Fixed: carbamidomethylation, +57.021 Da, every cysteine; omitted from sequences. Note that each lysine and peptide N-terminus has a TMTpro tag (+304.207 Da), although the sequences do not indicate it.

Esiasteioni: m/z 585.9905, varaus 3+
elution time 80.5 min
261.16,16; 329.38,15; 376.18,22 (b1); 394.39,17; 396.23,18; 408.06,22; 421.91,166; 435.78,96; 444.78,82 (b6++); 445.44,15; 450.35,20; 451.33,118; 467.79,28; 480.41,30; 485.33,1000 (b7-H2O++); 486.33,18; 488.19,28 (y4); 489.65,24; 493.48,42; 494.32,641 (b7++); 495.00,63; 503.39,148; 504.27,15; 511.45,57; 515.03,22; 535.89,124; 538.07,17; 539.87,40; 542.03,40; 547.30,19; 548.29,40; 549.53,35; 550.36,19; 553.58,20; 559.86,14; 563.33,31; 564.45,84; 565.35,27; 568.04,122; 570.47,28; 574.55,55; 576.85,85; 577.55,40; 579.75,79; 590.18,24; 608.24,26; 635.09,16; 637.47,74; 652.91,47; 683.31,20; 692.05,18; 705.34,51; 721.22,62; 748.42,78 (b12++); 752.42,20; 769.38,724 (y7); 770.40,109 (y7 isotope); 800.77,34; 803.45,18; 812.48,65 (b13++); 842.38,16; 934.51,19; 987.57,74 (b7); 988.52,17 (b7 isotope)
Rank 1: APGEQTVPALNLQN [0.75] / none of these [0.25]

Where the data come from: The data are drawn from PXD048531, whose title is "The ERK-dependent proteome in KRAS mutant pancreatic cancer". Taxonomy: Homo sapiens. Recorded for this sample: material: cultured cells; health: pancreatic ductal adenocarcinoma (KRAS mutant); extract: total peptides (global proteome); multiplexed conditions: SCH772984 1 uM vs vehicle (DMSO), 1 h and 24 h; fraction: 16. The proteins were cleaved with trypsin. The peptide ions were fragmented by CID; the mass spectrometer was Orbitrap Fusion Lumos. The fragment scans are low resolution (about ±0.5 m/z).